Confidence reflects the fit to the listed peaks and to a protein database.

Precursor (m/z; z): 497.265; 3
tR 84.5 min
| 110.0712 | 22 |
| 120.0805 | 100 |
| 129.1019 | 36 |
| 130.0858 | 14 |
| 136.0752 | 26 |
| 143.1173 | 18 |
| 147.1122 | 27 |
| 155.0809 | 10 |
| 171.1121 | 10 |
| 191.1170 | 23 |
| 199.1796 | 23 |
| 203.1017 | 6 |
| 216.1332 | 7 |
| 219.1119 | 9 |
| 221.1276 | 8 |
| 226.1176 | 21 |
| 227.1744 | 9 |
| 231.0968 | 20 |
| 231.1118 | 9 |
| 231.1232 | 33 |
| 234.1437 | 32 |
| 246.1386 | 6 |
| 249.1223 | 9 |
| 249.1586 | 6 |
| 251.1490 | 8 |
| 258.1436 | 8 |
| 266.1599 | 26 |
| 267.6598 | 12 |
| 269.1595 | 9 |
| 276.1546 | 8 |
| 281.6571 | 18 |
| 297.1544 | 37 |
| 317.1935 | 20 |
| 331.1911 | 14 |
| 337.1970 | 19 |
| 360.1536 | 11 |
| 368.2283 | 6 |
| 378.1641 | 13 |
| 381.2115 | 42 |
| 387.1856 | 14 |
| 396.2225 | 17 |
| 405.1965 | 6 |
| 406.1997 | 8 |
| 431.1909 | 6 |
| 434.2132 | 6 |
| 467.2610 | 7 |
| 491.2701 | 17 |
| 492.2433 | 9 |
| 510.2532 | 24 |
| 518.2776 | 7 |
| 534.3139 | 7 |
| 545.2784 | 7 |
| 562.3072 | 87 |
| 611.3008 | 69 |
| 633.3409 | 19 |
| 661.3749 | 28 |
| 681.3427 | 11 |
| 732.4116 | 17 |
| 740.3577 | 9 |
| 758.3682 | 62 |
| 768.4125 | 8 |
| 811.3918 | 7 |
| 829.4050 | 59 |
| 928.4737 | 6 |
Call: KHPGAAVAFTEFSK [99%]
Molecular formula: C69H104N18O19 | Bonds covered: 11 of 13 | Taxon: Sparus aurata
Peak labels: 110.0712 [imm H], 120.0805 [imm F], 129.1019 [y1-H2O], 130.0858 [y1-NH3], 143.1173 [int. AV-CO], 147.1122 [y1], 155.0809 [int. PG], 171.1121 [int. AV], 191.1170 [int. AF-CO], 203.1017 [int. TE-CO], 216.1332 [y2-H2O], 219.1119 [int. AF], 221.1276 [int. FT-CO], 226.1176 [int. PGA], 231.0968 [int. TE], 231.1118 [int. FT-H2O], 234.1437 [y2], 246.1386 [b5^2], 249.1223 [int. FT], 266.1599 [b2], 281.6571 [b6^2], 297.1544 [int. PGAA], 331.1911 [b7^2], 360.1536 [int. FTE-H2O], 378.1641 [int. FTE], 381.2115 [y3], 396.2225 [int. PGAAV], 406.1997 [y7-H2O^2], 467.2610 [int. PGAAVA], 491.2701 [b5], 492.2433 [y4-H2O], 510.2532 [y4], 534.3139 [a6], 545.2784 [b6-NH3], 562.3072 [b6], 611.3008 [y5], 661.3749 [b7], 681.3427 [y13^2], 732.4116 [b8], 740.3577 [y6-H2O], 758.3682 [y6], 811.3918 [y7-H2O], 829.4050 [y7], 928.4737 [y8]

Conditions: Biological source: Sparus aurata. Experimental condition: material: skin mucus; treatment: repeated net-handling. Proteins were subjected to digestion with trypsin. Instrument | Q Exactive.